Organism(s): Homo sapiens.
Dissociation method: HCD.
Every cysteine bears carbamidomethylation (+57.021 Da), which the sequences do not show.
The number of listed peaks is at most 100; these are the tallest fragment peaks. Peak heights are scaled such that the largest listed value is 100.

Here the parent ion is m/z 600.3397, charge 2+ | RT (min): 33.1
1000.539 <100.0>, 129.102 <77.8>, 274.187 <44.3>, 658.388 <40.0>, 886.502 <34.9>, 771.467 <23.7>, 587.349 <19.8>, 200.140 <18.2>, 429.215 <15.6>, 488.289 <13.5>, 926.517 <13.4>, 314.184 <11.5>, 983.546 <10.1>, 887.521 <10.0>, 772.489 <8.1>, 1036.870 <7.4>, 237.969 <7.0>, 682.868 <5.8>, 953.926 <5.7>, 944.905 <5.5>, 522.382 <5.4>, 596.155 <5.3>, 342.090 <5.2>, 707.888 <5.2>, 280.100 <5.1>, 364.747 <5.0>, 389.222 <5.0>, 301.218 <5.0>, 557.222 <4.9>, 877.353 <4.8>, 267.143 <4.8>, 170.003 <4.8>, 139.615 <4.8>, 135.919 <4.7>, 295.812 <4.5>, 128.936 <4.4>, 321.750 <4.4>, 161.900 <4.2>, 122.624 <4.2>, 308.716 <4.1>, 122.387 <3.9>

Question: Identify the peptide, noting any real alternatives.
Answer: AKNDLAVVDVR [near certain]

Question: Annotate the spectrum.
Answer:
200.140: b2
274.187: y2
314.184: b3
389.222: y3
429.215: b4
488.289: y4
587.349: y5
658.388: y6
771.467: y7
886.502: y8
1000.539: y9

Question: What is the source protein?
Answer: Nucleolin (NCL, P19338), residues 332 to 342.

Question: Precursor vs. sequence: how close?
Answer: The theoretical value, m/z 600.3408, yields a relative error of -1.8 ppm.

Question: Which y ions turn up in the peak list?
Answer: y2, y3, y4, y5, y6, y7, y8 and y9.